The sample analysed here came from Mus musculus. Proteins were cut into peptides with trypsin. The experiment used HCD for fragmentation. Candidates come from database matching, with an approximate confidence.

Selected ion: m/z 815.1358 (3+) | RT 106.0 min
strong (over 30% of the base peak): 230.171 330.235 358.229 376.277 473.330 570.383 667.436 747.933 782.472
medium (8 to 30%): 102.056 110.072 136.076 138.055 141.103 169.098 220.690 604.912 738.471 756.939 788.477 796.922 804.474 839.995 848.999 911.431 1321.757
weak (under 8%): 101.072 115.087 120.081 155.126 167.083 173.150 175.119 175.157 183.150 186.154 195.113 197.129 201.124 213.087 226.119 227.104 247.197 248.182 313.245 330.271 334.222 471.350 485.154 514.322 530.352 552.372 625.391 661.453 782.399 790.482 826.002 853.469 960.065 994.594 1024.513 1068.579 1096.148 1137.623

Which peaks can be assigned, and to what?
376.277 → y1
473.330 → y2
570.383 → y3
667.436 → y4
334.222 → y4(2+)
738.471 → y5
604.912 → y7(2+)
661.453 → y8(2+)
358.229 → b1
796.922 → b9(2+)
853.469 → b10(2+)
552.372 → y3-18
994.594 → y14-98(2+)
911.431 → b6-98
1024.513 → b7-98
747.933 → b9-98(2+)
804.474 → b10-98(2+)
839.995 → b11-98(2+)
330.235 → a1
782.472 → p-98(3+)
141.103 → internal AP-28
169.098 → internal AP
195.113 → internal PP
471.350 → internal IK(tmt)
101.072 → Imm-Q
102.056 → Imm-E
230.171 → cleaved tag

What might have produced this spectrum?
1) (tmt)-QPS(ph)EEEIIK(tmt)LAPPPK(tmt) | 0.99

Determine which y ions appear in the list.
y1, y2, y3, y4, y5, y7 and y8.

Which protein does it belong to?
Astrocytic phosphoprotein PEA-15 (Pea15, Q62048), residues 114 to 128.